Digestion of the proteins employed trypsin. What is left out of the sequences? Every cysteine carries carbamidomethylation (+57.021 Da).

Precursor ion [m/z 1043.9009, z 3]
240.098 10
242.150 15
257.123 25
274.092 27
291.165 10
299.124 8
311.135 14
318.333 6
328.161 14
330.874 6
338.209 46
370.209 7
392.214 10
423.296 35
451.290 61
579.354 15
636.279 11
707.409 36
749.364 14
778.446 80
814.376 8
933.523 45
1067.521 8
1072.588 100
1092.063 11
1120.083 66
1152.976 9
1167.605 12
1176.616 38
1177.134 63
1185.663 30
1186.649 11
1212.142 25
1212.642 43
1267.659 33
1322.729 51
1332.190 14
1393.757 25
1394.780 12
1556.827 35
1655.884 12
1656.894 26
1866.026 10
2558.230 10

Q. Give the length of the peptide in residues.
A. Peptide length = 29 residues.

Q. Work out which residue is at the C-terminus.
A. Lysine, K.

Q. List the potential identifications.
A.
1. (pyro)-QILIQQALGSNDPIVYAHLPIILDETSGK: 0.99

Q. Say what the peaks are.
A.
- y10, 1072.588
- b7, 778.446
- y21++, 1120.083
- b4, 451.290
- y12, 1322.729
- b3, 338.209
- y17++, 933.523
- y23++ iso1, 1212.642
- y22++, 1176.616
- b6, 707.409
- a4, 423.296
- y14, 1556.827
- y24-NH3++, 1267.659
- y11, 1185.663
- QQ internal, 257.123
- y13, 1393.757
- y23++, 1212.142
- IQ internal, 242.150
- b5, 579.354
- QQA internal, 328.161
- y7, 749.364
- y22-H2O++, 1167.605
- y15, 1655.884
- y6, 636.279
- y4, 392.214
- y3, 291.165
- y17, 1866.026
- IQQ internal, 370.209

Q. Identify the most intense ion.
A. The identity of the m/z 1072.588 peak is y10: the last 10 residues (PIILDETSGK), charge 1+.

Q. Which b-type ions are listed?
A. b3, b4, b5, b6 and b7.

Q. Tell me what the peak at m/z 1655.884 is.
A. It is y15 at m/z 1655.884: the last 15 residues (VYAHLPIILDETSGK), charge 1+.